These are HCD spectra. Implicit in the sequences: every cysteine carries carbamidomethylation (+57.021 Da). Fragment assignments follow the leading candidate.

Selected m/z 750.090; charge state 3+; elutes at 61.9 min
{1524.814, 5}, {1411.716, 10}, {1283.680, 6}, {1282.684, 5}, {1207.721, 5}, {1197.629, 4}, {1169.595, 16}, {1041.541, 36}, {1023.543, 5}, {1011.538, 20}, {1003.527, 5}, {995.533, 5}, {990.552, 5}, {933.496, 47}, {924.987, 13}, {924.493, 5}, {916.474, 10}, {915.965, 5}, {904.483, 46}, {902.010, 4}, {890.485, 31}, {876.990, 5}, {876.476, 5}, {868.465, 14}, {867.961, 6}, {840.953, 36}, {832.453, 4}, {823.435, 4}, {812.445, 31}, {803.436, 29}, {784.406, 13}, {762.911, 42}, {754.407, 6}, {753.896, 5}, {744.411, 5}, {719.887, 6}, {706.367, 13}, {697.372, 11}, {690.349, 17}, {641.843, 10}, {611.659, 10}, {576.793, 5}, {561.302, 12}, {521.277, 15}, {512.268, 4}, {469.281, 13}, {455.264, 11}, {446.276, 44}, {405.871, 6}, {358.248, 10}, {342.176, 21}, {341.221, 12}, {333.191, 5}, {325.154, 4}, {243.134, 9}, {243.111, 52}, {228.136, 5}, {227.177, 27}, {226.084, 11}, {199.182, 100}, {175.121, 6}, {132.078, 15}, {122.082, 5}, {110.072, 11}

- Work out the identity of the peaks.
  175.121 -> y1 +R, 333.191 -> y3 +SA, 446.276 -> y4 +L, 561.302 -> y5 +D, 690.349 -> y6 +E, 803.436 -> y7 +L, 904.483 -> y8 +T, 1041.541 -> y9 +H, 521.277 -> y9²⁺, 1169.595 -> y10 +Q, 1282.684 -> y11 +L, 641.843 -> y11²⁺, 1411.716 -> y12 +E, 706.367 -> y12²⁺, 1524.814 -> y13 +L, 762.911 -> y13²⁺, 812.445 -> y14²⁺ +V, 876.476 -> y15²⁺ +Q, 933.496 -> y16²⁺ +N, 1207.721 -> b10, 512.268 -> y9-H2O²⁺, 576.793 -> y10-NH3²⁺, 867.961 -> y15-NH3²⁺, 924.493 -> y16-H2O²⁺, 924.987 -> y16-NH3²⁺, 744.411 -> precursor-NH3³⁺, 199.182 -> internal-LI-CO, 227.177 -> internal-LI, 228.136 -> internal-IN, 243.111 -> internal-NQ, 243.134 -> internal-LE, 341.221 -> internal-LIN, 455.264 -> internal-INQV, 469.281 -> internal-LINQ, 110.072 -> imm H, 1283.680 -> y11 M+1

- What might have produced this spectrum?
  RLINQVLELQHTLEDLSAR, 99%

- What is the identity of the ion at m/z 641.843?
  mz=641.843; ion=y11²⁺; description=the last 11 residues (LQHTLEDLSAR), charge 2+

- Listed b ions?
  b10.